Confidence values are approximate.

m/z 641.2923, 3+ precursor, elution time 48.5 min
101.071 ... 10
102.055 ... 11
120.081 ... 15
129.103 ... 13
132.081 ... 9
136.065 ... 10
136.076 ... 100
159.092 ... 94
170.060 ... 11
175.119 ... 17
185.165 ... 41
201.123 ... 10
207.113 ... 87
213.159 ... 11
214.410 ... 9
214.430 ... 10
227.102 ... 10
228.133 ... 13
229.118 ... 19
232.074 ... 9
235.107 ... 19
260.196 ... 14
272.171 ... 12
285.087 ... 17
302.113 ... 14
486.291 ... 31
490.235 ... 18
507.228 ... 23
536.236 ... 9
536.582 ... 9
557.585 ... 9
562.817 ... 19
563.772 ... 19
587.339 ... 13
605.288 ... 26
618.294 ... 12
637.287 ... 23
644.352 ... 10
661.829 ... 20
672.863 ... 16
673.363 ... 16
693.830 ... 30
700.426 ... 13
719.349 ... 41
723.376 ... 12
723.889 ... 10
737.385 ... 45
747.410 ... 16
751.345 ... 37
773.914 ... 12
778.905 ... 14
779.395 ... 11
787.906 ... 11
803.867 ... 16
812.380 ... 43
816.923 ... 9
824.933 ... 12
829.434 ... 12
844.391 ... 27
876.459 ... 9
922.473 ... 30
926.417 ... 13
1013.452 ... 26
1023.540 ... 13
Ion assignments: 175.119 (y1), 490.235 (y4), 618.294 (y5), 812.380 (y6), 926.417 (y7), 1013.452 (y8), 507.228 (y8²⁺), 563.772 (y9²⁺), 637.287 (y10²⁺), 693.830 (y11²⁺), 751.345 (y12²⁺), 844.391 (y13²⁺), 235.107 (b2), 605.288 (y10-CH4SO²⁺), 661.829 (y11-CH4SO²⁺), 719.349 (y12-CH4SO²⁺), 207.113 (a2), 201.123 (IS internal), 229.118 (DI internal), 302.113 (WD internal), 101.071 (immonium Q), 136.076 (immonium Y), 159.092 (immonium W)
Proposed peptide: AYWDIM(ox)ISNH(cam)QNSNR, fairly high, 90%
PTMs: oxidation on M6 and carbamidomethylation on H10
Calculated monoisotopic mass: 1920.8537 Da
Precursor mass error: +0.7 ppm
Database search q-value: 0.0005
Precursor neutral mass: 1920.855 Da
Order not fixed by the main ion series: A1-Y2, N12-N14

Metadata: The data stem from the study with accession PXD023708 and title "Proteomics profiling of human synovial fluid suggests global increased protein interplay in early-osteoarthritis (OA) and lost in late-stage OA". The sample originates from Homo sapiens. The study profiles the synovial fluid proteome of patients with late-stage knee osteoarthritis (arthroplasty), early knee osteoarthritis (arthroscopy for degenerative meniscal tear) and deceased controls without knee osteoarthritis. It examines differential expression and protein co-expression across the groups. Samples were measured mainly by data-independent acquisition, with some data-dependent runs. Conditions of this sample: material: synovial fluid; clinical group: knee osteoarthritis. The digesting enzyme was trypsin. Acquired on Q Exactive HF-X with HCD.